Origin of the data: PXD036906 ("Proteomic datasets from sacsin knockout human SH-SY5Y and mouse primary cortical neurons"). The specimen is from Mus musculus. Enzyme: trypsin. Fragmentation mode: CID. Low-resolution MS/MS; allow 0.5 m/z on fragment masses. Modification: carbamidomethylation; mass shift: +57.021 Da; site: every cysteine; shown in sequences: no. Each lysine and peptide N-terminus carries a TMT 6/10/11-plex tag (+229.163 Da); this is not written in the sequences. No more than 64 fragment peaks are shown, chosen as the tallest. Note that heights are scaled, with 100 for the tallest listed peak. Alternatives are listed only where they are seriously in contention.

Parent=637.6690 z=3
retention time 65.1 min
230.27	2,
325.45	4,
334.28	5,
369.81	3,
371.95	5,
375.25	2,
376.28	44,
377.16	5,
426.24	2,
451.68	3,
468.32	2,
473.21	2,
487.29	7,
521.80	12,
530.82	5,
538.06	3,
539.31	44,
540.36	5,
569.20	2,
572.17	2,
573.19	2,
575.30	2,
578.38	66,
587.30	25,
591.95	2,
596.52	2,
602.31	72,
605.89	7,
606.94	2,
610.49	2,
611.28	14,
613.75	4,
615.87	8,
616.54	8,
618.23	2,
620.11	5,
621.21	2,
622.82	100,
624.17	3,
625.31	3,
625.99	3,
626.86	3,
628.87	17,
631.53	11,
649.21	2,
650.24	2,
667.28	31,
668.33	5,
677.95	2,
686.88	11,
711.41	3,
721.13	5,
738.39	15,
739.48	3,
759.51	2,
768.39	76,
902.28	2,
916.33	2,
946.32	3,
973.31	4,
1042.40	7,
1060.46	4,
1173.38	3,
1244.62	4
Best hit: NEGENEASLAQYK
Confidence: 99%
Explained intensity: 70%
Protein match: Small ribosomal subunit protein mS35 (Mrps35, Q8BJZ4)
Observed mass: 1909.985 Da
Peak labels:
622.82  b10++
768.39  b12++
578.38  b9-H2O++
376.28  y1
539.31  y2
667.28  y3
587.30  b9++
738.39  y4
521.80  b8-H2O++
686.88  b11++
487.29  b7++
1042.40  b8-H2O
377.16  y1 13C
334.28  y3++
540.36  y2 13C
668.33  y3 13C
530.82  b8++
1060.46  b8
1244.62  b10
973.31  b7
369.81  y4++
626.86  y9++
451.68  b6++
739.48  y4 13C
1173.38  b9
426.24  y5++
473.21  b2
902.28  b6